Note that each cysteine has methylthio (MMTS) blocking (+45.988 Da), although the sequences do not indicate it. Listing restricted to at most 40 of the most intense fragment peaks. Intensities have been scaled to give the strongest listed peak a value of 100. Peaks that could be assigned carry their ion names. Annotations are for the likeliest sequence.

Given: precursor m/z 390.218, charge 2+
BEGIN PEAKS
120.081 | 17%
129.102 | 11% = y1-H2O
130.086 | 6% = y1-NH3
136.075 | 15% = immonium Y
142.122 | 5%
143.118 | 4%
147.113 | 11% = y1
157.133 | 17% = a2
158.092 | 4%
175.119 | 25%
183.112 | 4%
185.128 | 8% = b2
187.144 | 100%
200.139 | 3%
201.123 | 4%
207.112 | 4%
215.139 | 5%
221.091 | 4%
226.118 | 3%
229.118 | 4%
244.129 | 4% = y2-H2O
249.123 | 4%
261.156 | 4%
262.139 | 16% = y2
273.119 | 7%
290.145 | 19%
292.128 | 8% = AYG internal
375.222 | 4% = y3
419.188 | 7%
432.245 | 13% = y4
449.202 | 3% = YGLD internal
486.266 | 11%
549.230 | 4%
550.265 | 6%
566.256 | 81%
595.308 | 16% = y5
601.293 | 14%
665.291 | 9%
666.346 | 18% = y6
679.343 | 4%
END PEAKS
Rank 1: IAYGLDK
Assignment confidence: 99%
Modified residues: none | Theoretical neutral mass: 778.4225 Da | Share of listed intensity explained: 30% | Precursor neutral mass: 778.421 Da | Residues whose order the peaks leave open: none

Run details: The sample was prepared from Marchantia polymorpha. Protein cleavage by trypsin. Note that the data were acquired on Orbitrap Exploris 480 with HCD fragmentation.